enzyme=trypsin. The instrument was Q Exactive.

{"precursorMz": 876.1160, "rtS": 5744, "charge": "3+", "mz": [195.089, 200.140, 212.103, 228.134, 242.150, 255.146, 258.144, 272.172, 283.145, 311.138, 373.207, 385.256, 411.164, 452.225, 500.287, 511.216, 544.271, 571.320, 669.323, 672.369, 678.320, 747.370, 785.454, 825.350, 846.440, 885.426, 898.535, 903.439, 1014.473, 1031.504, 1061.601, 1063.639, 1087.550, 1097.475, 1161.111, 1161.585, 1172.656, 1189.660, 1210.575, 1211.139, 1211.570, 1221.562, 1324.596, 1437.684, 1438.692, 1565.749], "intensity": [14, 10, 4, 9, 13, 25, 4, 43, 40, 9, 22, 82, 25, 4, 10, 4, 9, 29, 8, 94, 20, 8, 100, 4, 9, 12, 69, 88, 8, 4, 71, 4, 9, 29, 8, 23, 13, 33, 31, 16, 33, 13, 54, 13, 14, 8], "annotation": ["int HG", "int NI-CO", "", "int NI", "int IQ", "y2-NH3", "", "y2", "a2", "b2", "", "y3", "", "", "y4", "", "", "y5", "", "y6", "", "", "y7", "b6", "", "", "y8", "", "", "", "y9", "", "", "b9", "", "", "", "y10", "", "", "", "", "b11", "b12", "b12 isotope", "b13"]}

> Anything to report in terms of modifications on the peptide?
None.

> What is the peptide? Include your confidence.
FYETFHGTNINIQYLLTADIPR
Match confidence: 0.99